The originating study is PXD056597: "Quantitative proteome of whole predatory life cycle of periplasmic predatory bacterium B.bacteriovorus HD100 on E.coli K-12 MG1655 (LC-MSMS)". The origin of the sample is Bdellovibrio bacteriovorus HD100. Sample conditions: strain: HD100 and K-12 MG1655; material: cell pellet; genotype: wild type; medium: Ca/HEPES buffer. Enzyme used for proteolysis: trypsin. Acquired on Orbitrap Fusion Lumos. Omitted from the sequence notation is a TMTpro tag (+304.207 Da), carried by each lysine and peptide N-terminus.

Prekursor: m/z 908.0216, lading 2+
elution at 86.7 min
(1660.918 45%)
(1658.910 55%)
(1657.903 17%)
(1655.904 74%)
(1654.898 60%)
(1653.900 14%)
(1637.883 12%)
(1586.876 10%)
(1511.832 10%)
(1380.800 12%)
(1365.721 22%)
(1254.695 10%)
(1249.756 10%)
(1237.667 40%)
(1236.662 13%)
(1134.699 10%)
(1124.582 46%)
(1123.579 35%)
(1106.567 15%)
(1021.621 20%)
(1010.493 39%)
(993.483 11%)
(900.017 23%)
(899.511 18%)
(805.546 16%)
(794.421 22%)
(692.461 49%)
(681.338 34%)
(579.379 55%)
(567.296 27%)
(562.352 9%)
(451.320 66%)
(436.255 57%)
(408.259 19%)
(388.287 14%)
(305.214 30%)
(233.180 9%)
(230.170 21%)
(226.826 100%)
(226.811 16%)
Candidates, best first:
1) MMNLDTLLQK (high, 98%)
Modified residues: only the fixed ones; Elemental formula: C67[13C]14H141N15[15N]4O22S2; Calculated mass: 1814.0291 Da; Error: -0.3 ppm; Backbone bonds with an ion: 8 of 9; From protein: 2-oxoadipate dioxygenase/decarboxylase (Bd2420, Q6MKH3); Protein positions: 1-10; Species: Bdellovibrio bacteriovorus; Precursor neutral mass: 1814.029 Da; Stretches of unproven order: D5-T6
Assignments:
ion	m/z
whole tag	305.214
a1	408.259
b1	436.255
y1	451.320
y2-17	562.352
b2	567.296
y2	579.379
b3	681.338
y3	692.461
b4	794.421
y4	805.546
parent-17(2+)	899.511
parent-17(2+) M+1	900.017
b6	1010.493
y6	1021.621
b7	1123.579
b7 M+1	1124.582
y7	1134.699
b8	1236.662